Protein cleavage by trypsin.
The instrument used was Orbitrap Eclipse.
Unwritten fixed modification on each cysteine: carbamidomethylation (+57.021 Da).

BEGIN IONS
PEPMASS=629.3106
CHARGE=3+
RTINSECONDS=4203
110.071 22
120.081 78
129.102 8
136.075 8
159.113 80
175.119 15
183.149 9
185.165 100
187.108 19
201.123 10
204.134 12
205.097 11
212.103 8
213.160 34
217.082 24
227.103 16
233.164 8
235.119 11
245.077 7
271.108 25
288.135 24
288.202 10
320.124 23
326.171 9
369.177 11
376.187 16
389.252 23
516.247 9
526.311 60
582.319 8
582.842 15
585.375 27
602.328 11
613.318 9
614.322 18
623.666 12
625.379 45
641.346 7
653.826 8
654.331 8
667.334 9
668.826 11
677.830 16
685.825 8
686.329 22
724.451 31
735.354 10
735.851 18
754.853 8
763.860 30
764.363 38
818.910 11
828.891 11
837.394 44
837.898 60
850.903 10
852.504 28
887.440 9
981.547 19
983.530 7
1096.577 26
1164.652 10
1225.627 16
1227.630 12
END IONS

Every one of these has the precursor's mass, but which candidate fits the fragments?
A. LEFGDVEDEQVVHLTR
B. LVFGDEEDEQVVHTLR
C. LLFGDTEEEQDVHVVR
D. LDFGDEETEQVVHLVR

B (LVFGDEEDEQVVHTLR). Matching the b and y ions to the spectrum gives 10 for A, 16 for B, 1 for C and 2 for D.

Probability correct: 90%
Peak assignments: y1 175.12 | y2 288.20 | y3 389.25 | y4 526.31 | y5 625.38 | y6 724.45 | y7 852.50 | y8 981.55 | y9 1096.58 | y10 1225.63 | y10(2+) 613.32 | y11(2+) 677.83 | y12(2+) 735.35 | y13(2+) 763.86 | y14(2+) 837.39 | b2 213.16 | y11-H2O(2+) 668.83 | y13-H2O(2+) 754.85 | y14-NH3(2+) 828.89 | a2 185.17 | internal FG 205.10 | internal DE-CO 217.08 | internal DE 245.08 | internal FGD 320.12 | immonium H 110.07 | immonium F 120.08 | y12(2+) 13C 735.85 | y13(2+) 13C 764.36 | y14(2+) 13C 837.90